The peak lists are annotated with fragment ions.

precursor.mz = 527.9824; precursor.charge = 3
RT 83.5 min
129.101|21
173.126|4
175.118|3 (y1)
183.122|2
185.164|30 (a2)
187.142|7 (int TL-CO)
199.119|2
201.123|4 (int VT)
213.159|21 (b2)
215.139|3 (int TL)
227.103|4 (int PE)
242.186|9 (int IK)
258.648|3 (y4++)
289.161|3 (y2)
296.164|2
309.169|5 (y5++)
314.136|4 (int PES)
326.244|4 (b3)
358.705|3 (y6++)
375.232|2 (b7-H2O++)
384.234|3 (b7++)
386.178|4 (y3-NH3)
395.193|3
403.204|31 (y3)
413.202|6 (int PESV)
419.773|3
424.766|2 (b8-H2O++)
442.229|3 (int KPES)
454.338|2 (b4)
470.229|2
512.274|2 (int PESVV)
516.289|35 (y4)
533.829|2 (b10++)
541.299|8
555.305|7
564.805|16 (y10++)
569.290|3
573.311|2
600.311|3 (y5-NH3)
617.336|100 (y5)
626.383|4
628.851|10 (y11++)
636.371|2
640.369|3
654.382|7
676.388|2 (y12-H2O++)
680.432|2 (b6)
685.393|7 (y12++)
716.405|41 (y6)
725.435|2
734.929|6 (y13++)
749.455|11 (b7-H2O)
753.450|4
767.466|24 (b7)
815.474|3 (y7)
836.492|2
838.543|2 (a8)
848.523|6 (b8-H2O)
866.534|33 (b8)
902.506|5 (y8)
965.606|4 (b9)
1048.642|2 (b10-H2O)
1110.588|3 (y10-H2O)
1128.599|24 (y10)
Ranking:
1. IVIKPESVVTLNNR	99%
PTMs: none
Calculated monoisotopic mass: 1580.9250 Da
Backbone bonds with an ion: 12 of 13
From protein: DNA-directed RNA polymerase (HPBE_LOCUS15579, A0A183G2N6)
Residues: 65-78
Measured neutral mass: 1580.925 Da
Residues the ladder does not order: P5-E6

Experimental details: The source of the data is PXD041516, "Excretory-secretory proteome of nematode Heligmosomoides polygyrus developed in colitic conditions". The sample is from Heligmosomoides polygyrus bakeri. The study compares the excretory-secretory proteins of Heligmosomoides polygyrus bakeri fourth-stage larvae, males and females, that developed in mice with dextran sulphate sodium-induced colitis or in untreated control mice. Larvae were collected six days after infection, cultured by sex, and their secreted proteins identified by LC-MS/MS. Digestion enzyme: trypsin. The experiment used LTQ Orbitrap Elite as its mass spectrometer.